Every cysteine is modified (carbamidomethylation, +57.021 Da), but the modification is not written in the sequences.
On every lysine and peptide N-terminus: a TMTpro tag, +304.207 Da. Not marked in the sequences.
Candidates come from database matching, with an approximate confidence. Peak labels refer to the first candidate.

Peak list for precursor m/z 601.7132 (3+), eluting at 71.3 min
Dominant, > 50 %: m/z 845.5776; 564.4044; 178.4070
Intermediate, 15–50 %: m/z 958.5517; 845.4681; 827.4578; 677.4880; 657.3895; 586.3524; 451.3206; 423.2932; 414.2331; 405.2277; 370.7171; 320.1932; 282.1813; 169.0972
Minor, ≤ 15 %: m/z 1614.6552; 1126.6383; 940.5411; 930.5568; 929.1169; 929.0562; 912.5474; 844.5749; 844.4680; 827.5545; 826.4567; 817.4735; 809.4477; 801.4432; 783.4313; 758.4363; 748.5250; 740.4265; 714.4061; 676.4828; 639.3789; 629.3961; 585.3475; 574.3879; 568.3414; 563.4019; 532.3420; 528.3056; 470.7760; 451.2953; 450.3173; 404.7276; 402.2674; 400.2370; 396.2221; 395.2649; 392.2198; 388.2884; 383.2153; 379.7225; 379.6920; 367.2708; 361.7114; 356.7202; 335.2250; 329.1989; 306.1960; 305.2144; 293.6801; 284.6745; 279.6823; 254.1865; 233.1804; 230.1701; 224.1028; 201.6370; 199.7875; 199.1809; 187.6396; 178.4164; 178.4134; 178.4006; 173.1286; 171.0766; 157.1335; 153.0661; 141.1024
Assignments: y1+ at 451.3206, y2+ at 564.4044, y3+ at 677.4880, y4+ at 748.5250, y5+ at 845.5776, y5++ at 423.2932, b1+ at 402.2674, b3+ at 586.3524, b4+ at 657.3895, b5+ at 758.4363, b6+ at 845.4681, b7+ at 958.5517, b9+ at 1126.6383, b3-H2O+ at 568.3414, b4-H2O+ at 639.3789, b5-H2O+ at 740.4265, b6-H2O+ at 827.4578, b7-H2O+ at 940.5411, a4+ at 629.3961, a6+ at 817.4735, a7+ at 930.5568, int PA-CO at 141.1024, int PA at 169.0972, int IPA at 282.1813, int IPAI at 395.2649, intact tag at 305.2144
Candidate sequences:
  PPSATSIPAILK, probability 0.99
Calculated monoisotopic mass: 1802.1163 Da; Precursor error: +0.8 ppm; Intensity explained: 63%; Backbone bonds with an ion: 10 of 11; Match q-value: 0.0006; Organism: Homo sapiens; Measured neutral mass: 1802.118 Da; Order not fixed by the main ion series: P2-S3

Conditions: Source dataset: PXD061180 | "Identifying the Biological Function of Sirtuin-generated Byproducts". The sample under study is from Homo sapiens. Sample conditions: strain: HCT116; material: cell lysate; extract: soluble fraction after 48-58 °C heat gradient; multiplexed treatments: water control, O-acetyl-ADP-ribose, ADP-ribose, nicotinamide, NAD, AMP (1 mM each). Cleavage enzyme: trypsin. The peptide ions were fragmented by HCD; the mass spectrometer was Orbitrap Fusion Lumos.